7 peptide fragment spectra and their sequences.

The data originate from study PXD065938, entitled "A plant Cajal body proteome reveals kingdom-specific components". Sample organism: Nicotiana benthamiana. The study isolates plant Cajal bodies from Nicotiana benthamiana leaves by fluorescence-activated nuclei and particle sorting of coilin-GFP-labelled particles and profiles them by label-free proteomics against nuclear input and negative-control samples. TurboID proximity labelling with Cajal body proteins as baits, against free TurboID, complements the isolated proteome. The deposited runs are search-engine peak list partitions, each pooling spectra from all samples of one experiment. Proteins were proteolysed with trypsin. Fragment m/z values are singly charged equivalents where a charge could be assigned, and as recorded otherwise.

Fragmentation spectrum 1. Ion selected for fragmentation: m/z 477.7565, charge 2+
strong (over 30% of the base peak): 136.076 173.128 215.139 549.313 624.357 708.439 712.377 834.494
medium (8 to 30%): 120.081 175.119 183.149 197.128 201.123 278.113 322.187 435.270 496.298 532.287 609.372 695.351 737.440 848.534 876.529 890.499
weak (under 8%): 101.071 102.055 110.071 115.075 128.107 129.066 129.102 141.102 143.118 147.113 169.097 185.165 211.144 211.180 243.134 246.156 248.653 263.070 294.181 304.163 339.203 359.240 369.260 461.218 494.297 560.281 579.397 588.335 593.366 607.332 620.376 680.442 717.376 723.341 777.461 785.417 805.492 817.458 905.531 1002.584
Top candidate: EIYNLFR, very likely
Fragment matches: a1 at 102.055, Imm-F at 120.081, Imm-Y at 136.076, y1 at 175.119, a2 at 215.139, b2 at 243.134, y2 at 322.187, y3 at 435.270, y4-NH3 at 532.287, y4 at 549.313, y5-NH3 at 695.351, y5 at 712.377

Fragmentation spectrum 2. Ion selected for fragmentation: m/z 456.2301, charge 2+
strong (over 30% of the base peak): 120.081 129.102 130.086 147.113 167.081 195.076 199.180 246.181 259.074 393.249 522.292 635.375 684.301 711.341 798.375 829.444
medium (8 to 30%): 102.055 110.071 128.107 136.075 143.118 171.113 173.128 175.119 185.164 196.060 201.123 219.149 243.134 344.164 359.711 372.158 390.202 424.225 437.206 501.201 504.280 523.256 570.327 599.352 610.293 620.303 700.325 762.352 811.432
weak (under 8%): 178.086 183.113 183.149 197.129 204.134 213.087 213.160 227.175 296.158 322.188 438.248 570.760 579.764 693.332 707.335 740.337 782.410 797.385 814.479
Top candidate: EM(ox)LEFVK, near certain
Fragment matches: a1 at 102.055, Imm-F at 120.081, y1-H2O at 129.102, y1-NH3 at 130.086, y1 at 147.113, b2-CH4SO at 213.087, y2 at 246.181, b2-H2O at 259.074, b3-H2O at 372.158, internal LEF at 390.202, y3 at 393.249, b4-H2O at 501.201, y4-H2O at 504.280, y4 at 522.292, y5 at 635.375, y6 at 782.410

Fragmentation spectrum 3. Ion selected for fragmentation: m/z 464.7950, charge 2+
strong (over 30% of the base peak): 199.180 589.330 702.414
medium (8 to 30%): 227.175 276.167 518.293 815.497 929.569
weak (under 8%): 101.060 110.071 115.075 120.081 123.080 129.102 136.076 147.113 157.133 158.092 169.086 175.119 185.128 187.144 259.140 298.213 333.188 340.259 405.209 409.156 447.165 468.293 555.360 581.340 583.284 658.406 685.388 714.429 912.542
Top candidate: IILALETR, near certain
Fragment matches: internal LA-CO at 157.133, y1-NH3 at 158.092, y1 at 175.119, internal LA at 185.128, a2 at 199.180, b2 at 227.175, y2-NH3 at 259.140, y2 at 276.167, internal ILA at 298.213, b3 at 340.259, y3 at 405.209, y4 at 518.293, y5 at 589.330, y6-NH3 at 685.388, y6 at 702.414, y7 at 815.497

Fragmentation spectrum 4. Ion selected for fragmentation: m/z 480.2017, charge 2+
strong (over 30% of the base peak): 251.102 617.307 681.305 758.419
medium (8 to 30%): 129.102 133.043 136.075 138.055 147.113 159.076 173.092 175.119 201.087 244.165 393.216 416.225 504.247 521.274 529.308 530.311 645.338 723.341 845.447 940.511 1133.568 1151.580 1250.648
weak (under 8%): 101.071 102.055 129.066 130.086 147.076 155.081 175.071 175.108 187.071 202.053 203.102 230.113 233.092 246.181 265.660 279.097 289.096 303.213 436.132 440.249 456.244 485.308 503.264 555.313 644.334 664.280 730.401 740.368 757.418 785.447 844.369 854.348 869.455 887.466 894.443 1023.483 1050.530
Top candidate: DYC(cam)QM(ox)VK, near certain
Fragment matches: Imm-Q at 101.071, y1-H2O at 129.102, y1-NH3 at 130.086, Imm-C(cam) at 133.043, Imm-Y at 136.075, y1 at 147.113, y2 at 246.181, a2 at 251.102, b2 at 279.097, y3 at 393.216, internal C(cam)QM(ox) at 436.132, y4-H2O at 503.264, y4-NH3 at 504.247, y4 at 521.274, y5-CH4SO at 617.307, y5-NH3 at 664.280, y5 at 681.305, y6 at 844.369

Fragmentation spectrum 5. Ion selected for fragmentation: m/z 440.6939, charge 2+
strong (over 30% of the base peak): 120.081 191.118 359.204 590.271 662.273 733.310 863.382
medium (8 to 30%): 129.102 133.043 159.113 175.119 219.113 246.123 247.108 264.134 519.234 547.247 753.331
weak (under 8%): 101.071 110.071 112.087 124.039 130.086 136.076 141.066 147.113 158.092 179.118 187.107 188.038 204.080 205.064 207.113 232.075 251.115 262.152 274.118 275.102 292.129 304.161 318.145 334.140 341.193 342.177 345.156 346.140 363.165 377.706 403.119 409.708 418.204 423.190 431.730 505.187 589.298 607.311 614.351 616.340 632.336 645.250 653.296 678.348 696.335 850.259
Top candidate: FADENER, very likely
Fragment matches: Imm-R-NH3 at 112.087, Imm-F at 120.081, y1-NH3 at 158.092, y1 at 175.119, a2 at 191.118, b2 at 219.113, y2 at 304.161, b3 at 334.140, y3 at 418.204, y4 at 547.247, y5-NH3 at 645.250, y5 at 662.273, y6 at 733.310

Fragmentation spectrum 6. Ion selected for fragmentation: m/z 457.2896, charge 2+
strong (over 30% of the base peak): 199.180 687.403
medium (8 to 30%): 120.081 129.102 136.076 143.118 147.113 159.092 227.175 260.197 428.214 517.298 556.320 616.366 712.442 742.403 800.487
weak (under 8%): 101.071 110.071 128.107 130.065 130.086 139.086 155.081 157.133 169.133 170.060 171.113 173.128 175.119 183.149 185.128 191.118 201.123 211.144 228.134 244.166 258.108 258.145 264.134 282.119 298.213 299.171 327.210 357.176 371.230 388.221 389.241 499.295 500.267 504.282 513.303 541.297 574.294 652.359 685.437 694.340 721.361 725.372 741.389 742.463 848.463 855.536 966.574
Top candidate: LLAVQELK, near certain
Fragment matches: Imm-Q at 101.071, y1-H2O at 129.102, y1-NH3 at 130.086, internal AV-CO at 143.118, y1 at 147.113, internal LA-CO at 157.133, internal AV at 171.113, internal LA at 185.128, a2 at 199.180, b2 at 227.175, internal VQ at 228.134, internal QE at 258.108, y2 at 260.197, b3 at 298.213, internal AVQ at 299.171, internal VQE at 357.176, y3-H2O at 371.230, y3 at 389.241, internal AVQE at 428.214, y4-NH3 at 500.267, y4 at 517.298, y5 at 616.366, y6 at 687.403, y7 at 800.487

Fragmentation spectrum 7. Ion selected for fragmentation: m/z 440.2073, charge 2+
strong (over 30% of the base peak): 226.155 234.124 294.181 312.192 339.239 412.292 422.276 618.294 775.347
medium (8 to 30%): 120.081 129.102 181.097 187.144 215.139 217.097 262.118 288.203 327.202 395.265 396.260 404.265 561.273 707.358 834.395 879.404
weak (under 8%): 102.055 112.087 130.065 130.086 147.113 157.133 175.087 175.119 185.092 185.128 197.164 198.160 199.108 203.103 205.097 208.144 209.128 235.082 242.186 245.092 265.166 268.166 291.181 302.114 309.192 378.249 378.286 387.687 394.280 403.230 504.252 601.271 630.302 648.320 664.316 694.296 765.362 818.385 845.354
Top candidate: NFGGGGNTR, very likely
Fragment matches: Imm-R-NH3 at 112.087, Imm-F at 120.081, y1 at 175.119, a2 at 234.124, b2-NH3 at 245.092, b2 at 262.118, b3-NH3 at 302.114, y5 at 504.252, y6 at 561.273, y7-NH3 at 601.271, y7 at 618.294, y8 at 765.362, precursor at 879.404